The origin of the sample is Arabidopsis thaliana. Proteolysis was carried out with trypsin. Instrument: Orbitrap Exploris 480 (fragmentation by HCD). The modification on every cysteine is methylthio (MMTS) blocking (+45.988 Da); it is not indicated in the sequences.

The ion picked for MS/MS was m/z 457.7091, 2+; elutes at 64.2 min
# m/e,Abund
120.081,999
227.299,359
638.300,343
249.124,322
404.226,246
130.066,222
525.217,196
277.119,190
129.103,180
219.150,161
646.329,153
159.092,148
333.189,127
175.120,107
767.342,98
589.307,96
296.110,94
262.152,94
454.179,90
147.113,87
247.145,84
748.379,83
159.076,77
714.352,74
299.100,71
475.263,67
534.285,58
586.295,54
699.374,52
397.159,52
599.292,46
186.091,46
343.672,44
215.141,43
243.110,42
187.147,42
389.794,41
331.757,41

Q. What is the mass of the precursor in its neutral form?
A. 913.404 Da = 2 × (m/z − 1.00728).

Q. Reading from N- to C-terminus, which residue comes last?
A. K (lysine).

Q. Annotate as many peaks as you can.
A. 147.113 [y_1] | 296.110 [y_2] | 397.159 [y_3] | 454.179 [y_4] | 525.217 [y_5] | 638.300 [y_6] | 767.342 [y_7] | 277.119 [b_2] | 129.103 [y_1-H2O] | 249.124 [a_2] | 159.076 [internal GT] | 120.081 [F immonium]

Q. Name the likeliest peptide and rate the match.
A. FELAGTCK - high

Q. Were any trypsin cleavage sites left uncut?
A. None present.

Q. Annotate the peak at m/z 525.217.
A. The peak at m/z 525.217 comes from y_5, that is, the last 5 residues (AGTCK), charge 1+.

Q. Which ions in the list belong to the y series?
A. y1, y2, y3, y4, y5, y6 and y7.